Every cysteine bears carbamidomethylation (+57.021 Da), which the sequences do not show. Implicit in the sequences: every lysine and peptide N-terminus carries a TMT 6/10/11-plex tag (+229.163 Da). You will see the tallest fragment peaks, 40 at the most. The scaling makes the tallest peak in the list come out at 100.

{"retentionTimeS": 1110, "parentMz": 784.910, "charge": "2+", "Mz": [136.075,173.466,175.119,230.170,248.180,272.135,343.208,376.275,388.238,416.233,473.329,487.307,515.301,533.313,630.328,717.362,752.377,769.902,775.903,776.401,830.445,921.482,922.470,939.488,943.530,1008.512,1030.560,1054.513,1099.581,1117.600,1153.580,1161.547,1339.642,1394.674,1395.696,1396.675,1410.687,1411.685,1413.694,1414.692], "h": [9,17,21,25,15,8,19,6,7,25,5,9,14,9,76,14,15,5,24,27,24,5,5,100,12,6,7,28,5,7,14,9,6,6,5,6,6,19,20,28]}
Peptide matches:
* GEVN[Deamidated]SIISSYNR (high, 99%)
Modifications: deamidation on N4
Molecular formula: C64[13C]4H110N17[15N]O24
Calculated mass: 1567.8045 Da
Explained intensity: 70%
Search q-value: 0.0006
Protein match: Aconitate hydratase, mitochondrial (CTHT_0048840, G0SB45)
Protein positions: 447-458
Measured neutral mass: 1567.805 Da
Labelled peaks: 939.488 -> y8; 630.328 -> b4; 1054.513 -> y9; 776.401 -> precursor-NH3++; 230.170 -> cleaved tag; 416.233 -> b2; 775.903 -> precursor-H2O++; 830.445 -> b6; 175.119 -> y1; 515.301 -> b3; 717.362 -> b5; 1153.580 -> y10; 943.530 -> b7; 487.307 -> a3; 136.075 -> imm(Y); 272.135 -> y2-NH3; 388.238 -> a2; 1117.600 -> b9; 1030.560 -> b8; 921.482 -> y8-H2O; 1099.581 -> b9-H2O; 922.470 -> y8-NH3

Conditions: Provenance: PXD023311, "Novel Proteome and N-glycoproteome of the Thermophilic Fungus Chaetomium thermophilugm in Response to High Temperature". Biological source: Thermochaetoides thermophila. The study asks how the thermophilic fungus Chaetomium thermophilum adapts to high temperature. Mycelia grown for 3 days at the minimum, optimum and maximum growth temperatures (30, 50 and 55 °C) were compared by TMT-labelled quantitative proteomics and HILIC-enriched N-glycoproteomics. Sample conditions: strain: CGMCC 3.17990; material: mycelium; medium: CCM medium; time: 3 days growth; temperature: 30, 50 and 55 °C mixed in one TMT set; fraction: 13. Proteins were subjected to digestion with trypsin. Fragment spectra were generated by HCD and measured on Q Exactive Plus.